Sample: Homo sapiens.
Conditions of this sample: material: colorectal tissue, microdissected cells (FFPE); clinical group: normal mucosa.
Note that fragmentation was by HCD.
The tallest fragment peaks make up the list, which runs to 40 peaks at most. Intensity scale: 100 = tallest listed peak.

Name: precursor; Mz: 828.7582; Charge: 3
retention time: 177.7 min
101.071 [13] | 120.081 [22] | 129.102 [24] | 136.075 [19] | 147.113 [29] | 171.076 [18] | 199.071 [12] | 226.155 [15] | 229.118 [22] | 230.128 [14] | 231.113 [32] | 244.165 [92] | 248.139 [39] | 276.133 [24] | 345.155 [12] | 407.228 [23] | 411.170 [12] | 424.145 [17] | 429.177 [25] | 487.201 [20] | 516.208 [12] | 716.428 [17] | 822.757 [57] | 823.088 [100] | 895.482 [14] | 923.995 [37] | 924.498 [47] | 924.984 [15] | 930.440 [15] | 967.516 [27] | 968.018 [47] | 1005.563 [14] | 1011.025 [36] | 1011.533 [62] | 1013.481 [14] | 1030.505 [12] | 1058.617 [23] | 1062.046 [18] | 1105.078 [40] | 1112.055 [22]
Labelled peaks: y1 +K (147.113), y2 +P (244.165), y3 +Y (407.228), y8 (1005.563), y16^2 (895.482), y17^2 +G (923.995), y18^2 +S (967.516), y19^2 +S (1011.025), y21^2 +ST (1105.078), b2 +QF (276.133), y1-18 (129.102), y2-18 (226.155), b3-18 (345.155), b20-18^2 (1030.505), b21-18^2 (1112.055), a1 (101.071), a2 (248.139), prec-18^3 (822.757), prec-17^3 (823.088), immonium F (120.081), immonium Y (136.075), y17^2 iso1 (924.498), y18^2 iso1 (968.018), y19^2 iso1 (1011.533)
Peptide: QFSTSSGSAEEAALLESRILYPK - 90%
Modified residues: none | Chemical formula: C109H174N28O38 | Monoisotopic mass: 2483.2544 Da | Mass error: -0.6 ppm | Explained intensity: 74% | Source protein: Meprin A subunit alpha (MEP1A, Q16819) | Residues: 316-338 | Protein's organism: Homo sapiens | Neutral mass: 2483.253 Da | Order taken from the database: Q1-F2, S3-T4, S8-L15, E16-L20